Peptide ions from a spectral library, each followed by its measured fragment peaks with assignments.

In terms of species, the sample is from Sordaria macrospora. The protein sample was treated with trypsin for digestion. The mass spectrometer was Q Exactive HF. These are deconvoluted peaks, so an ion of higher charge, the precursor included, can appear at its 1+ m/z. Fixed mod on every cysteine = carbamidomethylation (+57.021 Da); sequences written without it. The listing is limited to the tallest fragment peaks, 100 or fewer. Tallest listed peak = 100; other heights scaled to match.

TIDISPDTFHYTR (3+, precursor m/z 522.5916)
Masse 187.144 Int. 100 (a2+)
Masse 1036.485 Int. 75 (y8+)
Masse 1123.518 Int. 45 (y9+)
Masse 201.124 Int. 37 (internal-IS)
Masse 824.405 Int. 26 (y6+)
Masse 939.431 Int. 18 (y7+)
Masse 229.119 Int. 16 (internal-ID)
Masse 576.287 Int. 16 (y4+)
Masse 215.139 Int. 11 (b2+)
Masse 439.231 Int. 11 (y3+)
Masse 723.357 Int. 11 (y5+)
Masse 330.166 Int. 7 (b3+)
Masse 1018.473 Int. 7 (y8-H2O+)
Masse 1105.504 Int. 7 (y9-H2O+)
Masse 175.119 Int. 6 (y1+)
Masse 120.081 Int. 6 (imm. F)
Masse 213.087 Int. 5 (internal-PD)
Masse 142.123 Int. 5
Masse 143.118 Int. 4
Masse 276.167 Int. 4 (y2+)
Masse 133.061 Int. 4
Masse 185.093 Int. 4 (internal-SP)
Masse 157.097 Int. 4 (internal-SP-CO)
Masse 314.135 Int. 4 (internal-PDT)
Masse 300.118 Int. 3 (internal-SPD)
Masse 316.152 Int. 3 (internal-DIS)
Masse 136.076 Int. 3 (imm. Y)
Masse 229.155 Int. 3
Masse 288.648 Int. 3 (y4++)
Masse 282.107 Int. 3 (internal-SPD-H2O)
Masse 129.103 Int. 2
Masse 173.129 Int. 2 (internal-IS-CO)
Masse 182.082 Int. 2
Masse 185.165 Int. 2
Masse 169.134 Int. 2
Masse 1043.587 Int. 2
Masse 283.130 Int. 2
Masse 183.113 Int. 2 (internal-IS-H2O)
Masse 301.060 Int. 2
Masse 816.448 Int. 2
Masse 727.900 Int. 2
Masse 165.055 Int. 2
Masse 156.102 Int. 2
Masse 401.169 Int. 2 (internal-SPDT)
Masse 171.113 Int. 2
Masse 444.225 Int. 2
Masse 265.118 Int. 2 (internal-YT)
Masse 110.072 Int. 2 (imm. H)
Masse 141.102 Int. 2
Masse 145.097 Int. 2
Masse 403.700 Int. 1 (y6-H2O++)
Masse 221.129 Int. 1
Masse 302.151 Int. 1
Masse 219.113 Int. 1
Masse 173.093 Int. 1
Masse 296.125 Int. 1 (internal-PDT-H2O)
Masse 466.191 Int. 1
Conf.: high

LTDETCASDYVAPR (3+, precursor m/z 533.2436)
Masse 442.278 Int. 100 (y4+)
Masse 343.209 Int. 94 (y3+)
Masse 136.076 Int. 87 (imm. Y)
Masse 605.342 Int. 65 (y5+)
Masse 619.359 Int. 45
Masse 175.119 Int. 38 (y1+)
Masse 720.380 Int. 35
Masse 807.402 Int. 34 (y7+)
Masse 272.173 Int. 33 (y2+)
Masse 255.145 Int. 27 (y2-NH3+)
Masse 120.081 Int. 27
Masse 251.150 Int. 18
Masse 217.082 Int. 17 (internal-TD)
Masse 346.125 Int. 16 (internal-TDE)
Masse 129.103 Int. 15
Masse 878.439 Int. 15 (y8+)
Masse 187.144 Int. 15 (a2+)
Masse 790.389 Int. 15
Masse 251.103 Int. 14
Masse 215.140 Int. 13 (b2+)
Masse 133.044 Int. 13 (imm. C(cam))
Masse 171.113 Int. 13 (internal-VA)
Masse 110.072 Int. 12
Masse 245.077 Int. 11 (internal-DE)
Masse 223.156 Int. 10
Masse 239.095 Int. 10
Masse 235.144 Int. 10
Masse 611.270 Int. 10
Masse 687.382 Int. 9
Masse 1539.857 Int. 9
Masse 249.124 Int. 9
Masse 542.247 Int. 9 (b5-H2O+)
Masse 326.181 Int. 9 (y3-NH3+)
Masse 328.114 Int. 8 (internal-TDE-H2O)
Masse 173.129 Int. 8
Masse 936.536 Int. 8
Masse 560.256 Int. 8 (b5+)
Masse 577.287 Int. 7
Masse 142.123 Int. 7
Masse 147.113 Int. 7
Masse 225.044 Int. 7
Masse 201.124 Int. 7
Masse 993.381 Int. 6 (b9+)
Masse 199.108 Int. 6
Masse 116.017 Int. 6
Masse 189.088 Int. 6 (internal-TD-CO)
Masse 817.451 Int. 6
Masse 203.067 Int. 6 (internal-SD)
Masse 459.210 Int. 6 (b4+)
Masse 143.118 Int. 6 (internal-VA-CO)
Masse 277.119 Int. 6
Masse 171.077 Int. 6
Masse 185.165 Int. 6
Masse 158.092 Int. 6 (y1-NH3+)
Masse 197.129 Int. 6 (b2-H2O+)
Masse 789.395 Int. 6 (y7-H2O+)
Masse 611.264 Int. 5
Masse 249.158 Int. 5
Masse 779.377 Int. 5
Masse 1063.540 Int. 5
Masse 115.087 Int. 5
Masse 159.077 Int. 5 (internal-AS)
Masse 169.098 Int. 5 (internal-AP)
Masse 119.050 Int. 5
Masse 700.316 Int. 5
Masse 629.283 Int. 5
Masse 130.087 Int. 5
Masse 848.429 Int. 5
Masse 232.076 Int. 4 (internal-CA)
Masse 659.353 Int. 4
Masse 647.317 Int. 4
Masse 429.158 Int. 4
Masse 761.363 Int. 4
Masse 199.072 Int. 4 (internal-TD-H2O)
Masse 702.277 Int. 4 (b6-H2O+)
Masse 529.230 Int. 4
Masse 1284.716 Int. 4
Masse 152.107 Int. 4
Masse 735.337 Int. 4
Masse 330.170 Int. 4 (b3+)
Masse 447.172 Int. 4 (internal-TDET)
Masse 635.366 Int. 4
Masse 583.268 Int. 4
Masse 221.086 Int. 4
Masse 524.719 Int. 4
Masse 213.088 Int. 4
Masse 839.478 Int. 4
Masse 157.134 Int. 4
Masse 434.135 Int. 4 (internal-CASD)
Masse 524.236 Int. 4
Masse 141.103 Int. 4 (internal-AP-CO)
Masse 169.134 Int. 4
Masse 800.453 Int. 4
Masse 791.357 Int. 4
Masse 141.066 Int. 4 (internal-AS-H2O)
Masse 623.324 Int. 4
Masse 799.437 Int. 4
Masse 341.219 Int. 3
Masse 1038.469 Int. 3 (y9+)
Masse 530.306 Int. 3
Conf.: high